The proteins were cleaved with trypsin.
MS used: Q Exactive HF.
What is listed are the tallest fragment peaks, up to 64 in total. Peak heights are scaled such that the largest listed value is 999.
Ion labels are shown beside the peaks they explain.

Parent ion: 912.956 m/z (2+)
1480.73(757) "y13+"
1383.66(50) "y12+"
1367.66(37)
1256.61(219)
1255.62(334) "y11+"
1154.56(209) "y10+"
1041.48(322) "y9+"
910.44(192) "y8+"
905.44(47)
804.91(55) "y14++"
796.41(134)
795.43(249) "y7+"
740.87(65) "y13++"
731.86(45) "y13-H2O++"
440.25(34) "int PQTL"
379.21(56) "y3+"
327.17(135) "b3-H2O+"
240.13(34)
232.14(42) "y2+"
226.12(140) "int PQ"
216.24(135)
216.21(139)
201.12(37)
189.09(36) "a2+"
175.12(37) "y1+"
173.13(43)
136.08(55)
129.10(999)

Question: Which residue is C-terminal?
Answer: Arginine (R)

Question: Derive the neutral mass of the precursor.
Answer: First m/z − 1.00728, then × 2: 1823.897 Da.

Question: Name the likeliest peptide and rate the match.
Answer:
1. SEKPQTLMDMATIFGR - 0.99

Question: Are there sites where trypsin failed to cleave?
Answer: There are none.

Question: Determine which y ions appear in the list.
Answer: y1, y2, y3, y7, y8, y9, y10, y11, y12, y13 and y14.

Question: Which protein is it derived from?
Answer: Phosphoribosylformylglycinamidine synthase (IGS65_007835, A0AAX1K1G7), residues 266 to 281.

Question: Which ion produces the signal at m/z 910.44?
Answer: The signal at m/z 910.44 corresponds to y8+, namely the last 8 residues (DMATIFGR), charge 1+.